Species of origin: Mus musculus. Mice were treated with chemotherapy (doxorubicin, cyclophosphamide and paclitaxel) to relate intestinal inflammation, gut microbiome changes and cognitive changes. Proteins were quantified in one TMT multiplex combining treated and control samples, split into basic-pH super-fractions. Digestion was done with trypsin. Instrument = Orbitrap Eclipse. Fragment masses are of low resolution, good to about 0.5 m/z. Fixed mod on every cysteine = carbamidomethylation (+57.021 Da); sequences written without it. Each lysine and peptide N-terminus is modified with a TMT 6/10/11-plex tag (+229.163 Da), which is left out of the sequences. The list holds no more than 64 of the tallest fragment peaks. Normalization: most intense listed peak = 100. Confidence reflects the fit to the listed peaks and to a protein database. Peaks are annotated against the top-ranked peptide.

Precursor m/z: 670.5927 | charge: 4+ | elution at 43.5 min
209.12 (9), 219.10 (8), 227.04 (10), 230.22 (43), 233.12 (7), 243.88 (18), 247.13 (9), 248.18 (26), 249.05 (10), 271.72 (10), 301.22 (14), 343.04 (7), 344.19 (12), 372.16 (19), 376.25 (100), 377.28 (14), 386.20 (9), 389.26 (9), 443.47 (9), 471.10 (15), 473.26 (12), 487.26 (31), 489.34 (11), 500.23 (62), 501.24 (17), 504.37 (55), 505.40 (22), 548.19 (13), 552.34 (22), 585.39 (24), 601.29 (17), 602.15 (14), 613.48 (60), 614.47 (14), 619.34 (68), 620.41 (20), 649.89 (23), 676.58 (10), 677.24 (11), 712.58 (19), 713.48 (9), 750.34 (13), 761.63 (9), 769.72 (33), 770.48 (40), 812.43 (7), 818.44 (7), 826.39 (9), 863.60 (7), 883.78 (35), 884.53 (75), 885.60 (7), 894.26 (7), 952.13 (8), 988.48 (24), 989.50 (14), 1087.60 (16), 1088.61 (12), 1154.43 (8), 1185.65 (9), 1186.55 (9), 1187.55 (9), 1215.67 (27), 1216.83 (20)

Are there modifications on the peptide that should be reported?
No, none to report.

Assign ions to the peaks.
301.22: b1
344.19: a2
372.16: b2
376.25: y1
377.28: y1 isotope
487.26: y2-NH3
500.23: b3
501.24: b3 isotope
504.37: y2
505.40: y2 isotope
585.39: a4
601.29: y3-H2O
613.48: b4
614.47: b4 isotope
619.34: y3
620.41: y3 isotope
712.58: b11 2+
750.34: y4
769.72: b12 2+
826.39: b13 2+
883.78: b14 2+
988.48: b7
989.50: b7 isotope
1087.60: b8
1154.43: y17 2+
1215.67: b9
1216.83: b9 isotope

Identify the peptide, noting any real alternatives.
AAQLPYDVQHADIDYMDQK, probability 0.99

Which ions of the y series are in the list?
y1, y2, y3, y4 and y17.

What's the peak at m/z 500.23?
m/z 500.23 is assigned as b3, that is, the first 3 residues (AAQ), charge 1+.

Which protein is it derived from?
Sucrase-isomaltase, intestinal (Mgam, A0A571BF69), residues 376 to 394.

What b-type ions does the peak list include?
b1, b2, b3, b4, b7, b8, b9, b11, b12, b13 and b14.